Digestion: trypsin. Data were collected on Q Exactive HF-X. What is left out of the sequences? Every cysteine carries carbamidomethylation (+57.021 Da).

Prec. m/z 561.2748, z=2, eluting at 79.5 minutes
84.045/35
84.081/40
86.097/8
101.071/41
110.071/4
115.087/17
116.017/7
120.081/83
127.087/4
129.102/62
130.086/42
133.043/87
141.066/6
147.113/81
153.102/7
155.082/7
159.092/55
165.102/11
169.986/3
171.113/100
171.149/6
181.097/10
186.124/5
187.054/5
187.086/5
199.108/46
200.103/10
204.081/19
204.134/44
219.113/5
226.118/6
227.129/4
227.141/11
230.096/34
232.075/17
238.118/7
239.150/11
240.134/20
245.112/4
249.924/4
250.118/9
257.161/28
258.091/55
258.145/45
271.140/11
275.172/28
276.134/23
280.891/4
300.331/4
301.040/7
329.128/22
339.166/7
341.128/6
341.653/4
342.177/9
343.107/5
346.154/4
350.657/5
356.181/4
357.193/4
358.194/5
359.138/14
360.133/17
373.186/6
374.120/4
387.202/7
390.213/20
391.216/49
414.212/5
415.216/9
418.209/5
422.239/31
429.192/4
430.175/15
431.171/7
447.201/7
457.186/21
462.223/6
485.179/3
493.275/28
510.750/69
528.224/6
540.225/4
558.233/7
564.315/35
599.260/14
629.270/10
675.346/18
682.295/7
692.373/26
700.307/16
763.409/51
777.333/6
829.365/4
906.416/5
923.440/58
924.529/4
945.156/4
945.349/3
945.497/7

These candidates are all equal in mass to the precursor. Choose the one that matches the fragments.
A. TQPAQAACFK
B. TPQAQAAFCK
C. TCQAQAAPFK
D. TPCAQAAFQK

Answer: D

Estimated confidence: confident
Fragment ions: 84.045 (imm. Q-NH3) | 84.081 (imm. K-NH3) | 101.071 (imm. Q) | 120.081 (imm. F) | 129.102 (y1-H2O) | 130.086 (y1-NH3) | 133.043 (imm. C(cam)) | 147.113 (y1) | 171.113 (a2) | 181.097 (b2-H2O) | 199.108 (b2) | 200.103 (internal AQ) | 204.081 (internal CA-CO) | 219.113 (internal AF) | 230.096 (internal PC-CO) | 232.075 (internal CA) | 257.161 (y2-H2O) | 258.091 (internal PC) | 258.145 (y2-NH3) | 271.140 (internal AQA) | 275.172 (y2) | 276.134 (internal FQ) | 329.128 (internal PCA) | 341.128 (b3-H2O) | 342.177 (internal AQAA) | 359.138 (b3) | 360.133 (internal CAQ) | 418.209 (internal QAAF) | 422.239 (y3) | 430.175 (b4) | 431.171 (internal CAQA) | 457.186 (internal PCAQ) | 462.223 (y8^2+) | 493.275 (y4) | 510.750 (y9^2+) | 528.224 (internal PCAQA) | 540.225 (b5-H2O) | 558.233 (b5) | 564.315 (y5) | 599.260 (internal PCAQAA) | 629.270 (b6) | 675.346 (y6-NH3) | 682.295 (b7-H2O) | 692.373 (y6) | 700.307 (b7) | 763.409 (y7) | 829.365 (b8-H2O) | 906.416 (y8-NH3) | 923.440 (y8)